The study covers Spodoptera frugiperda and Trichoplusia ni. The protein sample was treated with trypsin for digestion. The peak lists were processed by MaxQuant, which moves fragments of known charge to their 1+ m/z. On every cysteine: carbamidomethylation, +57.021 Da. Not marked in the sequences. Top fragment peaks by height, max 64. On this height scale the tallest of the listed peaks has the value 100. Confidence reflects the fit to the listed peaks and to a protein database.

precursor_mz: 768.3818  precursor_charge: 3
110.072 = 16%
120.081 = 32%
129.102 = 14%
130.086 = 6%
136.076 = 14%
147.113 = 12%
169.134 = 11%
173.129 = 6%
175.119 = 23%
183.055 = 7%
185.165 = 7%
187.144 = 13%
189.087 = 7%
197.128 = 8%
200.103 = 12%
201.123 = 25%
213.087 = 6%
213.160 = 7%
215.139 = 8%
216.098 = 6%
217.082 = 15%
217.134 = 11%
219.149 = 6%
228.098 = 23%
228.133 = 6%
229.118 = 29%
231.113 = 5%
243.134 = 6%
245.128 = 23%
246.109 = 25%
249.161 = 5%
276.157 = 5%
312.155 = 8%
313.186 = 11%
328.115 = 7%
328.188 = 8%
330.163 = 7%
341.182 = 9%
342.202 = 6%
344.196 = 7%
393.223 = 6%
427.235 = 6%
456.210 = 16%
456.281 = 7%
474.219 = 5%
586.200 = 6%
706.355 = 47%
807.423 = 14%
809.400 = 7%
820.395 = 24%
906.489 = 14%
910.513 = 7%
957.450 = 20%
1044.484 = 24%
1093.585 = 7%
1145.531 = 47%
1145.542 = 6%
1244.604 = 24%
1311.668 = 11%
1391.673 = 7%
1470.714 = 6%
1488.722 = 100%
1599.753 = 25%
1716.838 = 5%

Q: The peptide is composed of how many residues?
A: Peptide length = 21 residues.

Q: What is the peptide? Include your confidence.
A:
1) SGTLDLVEPFVTSHNPSEFAR (very high)

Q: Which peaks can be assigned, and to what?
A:
175.119,y1
393.223,y3
706.355,y6
820.395,y7
957.450,y8
1044.484,y9
1145.531,y10
1244.604,y11
1391.673,y12
1488.722,y13
1716.838,y15
246.109,b3
474.219,b5
1470.714,y13-18
1599.753,y14-18
228.098,b3-18
341.182,b4-18
456.210,b5-18
173.129,int. VT-28
185.165,int. LV-28
187.144,int. TL-28
189.087,int. TS
197.128,int. TL-18
201.123,int. VT
213.160,int. LV
215.139,int. TL
217.082,int. SE
217.134,int. PF-28
229.118,int. LD
245.128,int. PF
312.155,int. TLD-18
328.188,int. DLV
330.163,int. TLD
342.202,int. LDL
344.196,int. PFV
110.072,imm. H
120.081,imm. F

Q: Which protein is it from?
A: ADP-ribosyl cyclase/cyclic ADP-ribose hydrolase (LOC118266873, A0A9R0E6C4, Spodoptera frugiperda), residues 893 to 913 (shared; other genes: 1).

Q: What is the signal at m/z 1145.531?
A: The peak at m/z 1145.531 comes from y10, that is, the last 10 residues (TSHNPSEFAR), charge 1+.

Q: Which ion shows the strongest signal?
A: The peak at m/z 1488.722 is assigned to y13, which represents the last 13 residues (PFVTSHNPSEFAR), charge 1+.

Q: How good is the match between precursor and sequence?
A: The theoretical value, m/z 768.3816, yields a relative error of +0.3 ppm.